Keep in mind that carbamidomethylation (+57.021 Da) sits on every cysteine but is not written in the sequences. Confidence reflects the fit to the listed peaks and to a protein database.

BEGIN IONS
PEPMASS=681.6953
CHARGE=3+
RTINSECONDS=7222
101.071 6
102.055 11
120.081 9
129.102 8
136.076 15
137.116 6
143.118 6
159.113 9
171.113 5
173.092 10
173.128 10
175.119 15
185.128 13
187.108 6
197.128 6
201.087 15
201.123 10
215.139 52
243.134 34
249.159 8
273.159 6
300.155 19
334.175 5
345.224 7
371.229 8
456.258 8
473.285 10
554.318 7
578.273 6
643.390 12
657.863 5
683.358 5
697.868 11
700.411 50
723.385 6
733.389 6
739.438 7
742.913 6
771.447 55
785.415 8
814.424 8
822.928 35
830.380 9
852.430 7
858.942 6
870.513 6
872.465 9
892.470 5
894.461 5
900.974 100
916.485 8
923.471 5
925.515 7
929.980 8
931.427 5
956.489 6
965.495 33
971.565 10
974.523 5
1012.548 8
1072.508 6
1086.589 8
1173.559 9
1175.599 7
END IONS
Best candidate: LEGVCERLDTVAGGLQGLR
Match confidence: 99%
Mods: only the fixed ones
Monoisotopic mass: 2042.0579 Da
Precursor error: +3.0 ppm
Explained peaks: 101.07 immonium Q, 102.06 immonium E, 143.12 int. VA-CO, 171.11 int. VA, 173.13 int. TV-CO, 175.12 y1, 201.12 int. TV, 215.14 a2, 243.13 b2, 300.16 b3, 345.22 y3, 456.26 y4-NH3, 473.29 y4, 578.27 b10-H2O++, 643.39 y6, 700.41 y7, 742.91 y14++, 771.45 y8, 822.93 y15++, 870.51 y9, 872.47 y16++, 900.97 y17++, 956.49 y18-H2O++, 965.50 y18++, 971.57 y10, 1072.51 b9, 1086.59 y11, 1173.56 b10

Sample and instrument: The sample under study is from Homo sapiens. Conditions of this sample: material: prostate tissue, FFPE radical prostatectomy; extract: whole cell protein extract, FASP digest; method: super-SILAC spike-in, SAX fractionation, Q Exactive. Protease: trypsin. Fragmentation technique: HCD.